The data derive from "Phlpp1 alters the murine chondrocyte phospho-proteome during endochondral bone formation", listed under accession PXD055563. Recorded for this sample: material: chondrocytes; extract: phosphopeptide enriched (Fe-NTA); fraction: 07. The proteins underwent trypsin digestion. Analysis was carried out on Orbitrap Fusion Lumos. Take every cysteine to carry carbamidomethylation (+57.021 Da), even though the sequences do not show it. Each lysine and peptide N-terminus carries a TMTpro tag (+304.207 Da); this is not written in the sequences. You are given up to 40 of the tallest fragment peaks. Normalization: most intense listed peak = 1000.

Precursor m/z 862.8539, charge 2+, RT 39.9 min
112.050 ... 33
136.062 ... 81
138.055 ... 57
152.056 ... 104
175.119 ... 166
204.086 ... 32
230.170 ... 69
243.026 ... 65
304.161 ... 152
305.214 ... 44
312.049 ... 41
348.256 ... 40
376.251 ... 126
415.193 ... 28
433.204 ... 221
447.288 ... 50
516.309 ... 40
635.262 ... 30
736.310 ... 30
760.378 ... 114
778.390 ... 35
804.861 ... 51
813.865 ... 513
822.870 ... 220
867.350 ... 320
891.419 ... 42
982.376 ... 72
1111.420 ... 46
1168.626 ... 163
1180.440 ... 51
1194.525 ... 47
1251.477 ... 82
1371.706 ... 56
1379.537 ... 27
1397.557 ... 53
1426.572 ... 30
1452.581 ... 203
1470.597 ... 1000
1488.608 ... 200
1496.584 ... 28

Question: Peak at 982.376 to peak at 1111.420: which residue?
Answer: The gap amounts to 129.044; the matching residue is glutamate (E) at residue mass 129.043.

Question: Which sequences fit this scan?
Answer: AAS[Phospho]EDMTSDEER
Certainty: near certain, 99%

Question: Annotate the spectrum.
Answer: 175.119 (y1), 304.161 (y2), 305.214 (whole tag), 348.256 (a1), 376.251 (b1), 415.193 (y3-H2O), 433.204 (y3), 447.288 (b2), 516.309 (b3-H3PO4), 635.262 (y5), 736.310 (y6), 760.378 (b5-H3PO4), 813.865 (prec-H3PO4 2+), 867.350 (y7), 891.419 (b6-H3PO4), 982.376 (y8), 1111.420 (y9), 1180.440 (y10-H3PO4), 1194.525 (b9-H3PO4), 1251.477 (y11-H3PO4)

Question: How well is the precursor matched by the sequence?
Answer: The calculated value is m/z 862.8539, and the resulting error is 0.0 ppm.

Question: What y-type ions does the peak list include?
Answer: y1, y2, y3, y5, y6, y7, y8 and y9.

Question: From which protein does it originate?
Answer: Protein capicua homolog (Cic, Q924A2), residues 1336 to 1347.

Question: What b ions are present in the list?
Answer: b1 and b2.